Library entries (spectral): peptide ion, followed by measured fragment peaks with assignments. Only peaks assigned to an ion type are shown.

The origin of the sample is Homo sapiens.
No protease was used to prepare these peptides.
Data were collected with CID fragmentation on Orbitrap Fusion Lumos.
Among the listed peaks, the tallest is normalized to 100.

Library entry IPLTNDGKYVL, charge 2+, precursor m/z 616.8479
ion 501.77: 11 (b9++)
ion 542.29: 18 (b10-H2O++)
ion 551.30: 100 (b10++)
ion 560.31: 62 (y10++)
ion 579.35: 20 (y5+)
ion 654.34: 17 (b6+)
ion 808.41: 8 (y7+)
ion 839.46: 34 (b8+)
ion 1002.52: 9 (b9+)
ion 1022.55: 19 (y9+)
ion 1101.59: 9 (b10+)
Estimated probability: 99%

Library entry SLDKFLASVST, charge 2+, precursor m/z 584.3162
ion 189.09: 16 (y2-H2O+)
ion 207.10: 25 (y2+)
ion 375.19: 13 (y4-H2O+)
ion 393.20: 25 (y4+)
ion 446.22: 6 (y5-H2O+)
ion 464.23: 36 (y5+)
ion 481.27: 13 (b9++)
ion 515.78: 20 (b10-H2O++)
ion 524.79: 37 (b10++)
ion 704.40: 65 (b6+)
ion 775.43: 73 (b7+)
ion 862.47: 32 (b8+)
ion 961.53: 100 (b9+)
ion 967.51: 12 (y9+)
Estimated probability: 99%

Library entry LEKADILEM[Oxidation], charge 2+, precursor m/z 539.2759
ion 166.05: 12 (y1+)
ion 243.13: 12 (b2+)
ion 277.08: 34 (y2-H2O+)
ion 295.10: 28 (y2+)
ion 408.18: 52 (y3+)
ion 521.26: 65 (y4+)
ion 557.29: 41 (b5+)
ion 670.38: 100 (b6+)
ion 707.33: 12 (y6+)
ion 783.46: 94 (b7+)
ion 835.42: 66 (y7+)
ion 912.50: 85 (b8+)
Estimated probability: 99%

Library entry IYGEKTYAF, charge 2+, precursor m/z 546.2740
ion 166.09: 6 (y1+)
ion 237.12: 2 (y2+)
ion 249.16: 30 (a2+)
ion 277.15: 22 (b2+)
ion 463.22: 2 (b4+)
ion 629.33: 5 (y5+)
ion 815.39: 100 (y7+)
ion 855.42: 7 (b7+)
ion 926.46: 38 (b8+)
ion 978.46: 10 (y8+)
Estimated probability: 99%